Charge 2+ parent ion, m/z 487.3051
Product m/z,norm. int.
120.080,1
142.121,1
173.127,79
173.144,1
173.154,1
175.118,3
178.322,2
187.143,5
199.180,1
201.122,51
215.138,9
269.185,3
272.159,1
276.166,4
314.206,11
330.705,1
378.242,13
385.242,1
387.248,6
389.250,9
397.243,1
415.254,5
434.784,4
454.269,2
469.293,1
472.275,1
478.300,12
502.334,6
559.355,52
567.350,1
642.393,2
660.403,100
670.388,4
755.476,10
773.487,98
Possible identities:
1. SLLTGLLTR (0.99)
Theoretical neutral mass: 972.5968 Da | Precursor mass error: -1.2 ppm | Bond coverage: 7 of 8 | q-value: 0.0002 | Observed mass: 972.596 Da | Stretches of unproven order: S1-L2
Matched peaks: 660.40 [y(6)], 773.49 [y(7)], 173.13 [a(2)], 559.36 [y(5)], 201.12 [b(2)], 378.24 [y(7)-18(2+)], 478.30 [prec-18(2+)], 314.21 [b(3)], 755.48 [y(7)-18], 389.25 [y(3)], 215.14 [int LT], 387.25 [y(7)(2+)], 502.33 [y(4)], 187.14 [int LT-28], 415.25 [b(4)], 276.17 [y(2)], 434.78 [y(8)-18(2+)], 175.12 [y(1)], 642.39 [y(6)-18], 454.27 [b(5)-18], 397.24 [b(4)-18], 272.16 [int LTG], 330.71 [y(6)(2+)], 385.24 [int LLTG], 567.35 [b(6)-18], 472.28 [b(5)]

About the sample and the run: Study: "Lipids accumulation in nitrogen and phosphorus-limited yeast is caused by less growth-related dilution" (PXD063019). Species listed for the study: Yarrowia lipolytica and Rhodotorula toruloides. Conditions of this sample: strain: IFO0880; material: cells; method: label-free data-dependent acquisition, Orbitrap Fusion Lumos. Proteins were digested with trypsin. The data were collected using HCD fragmentation.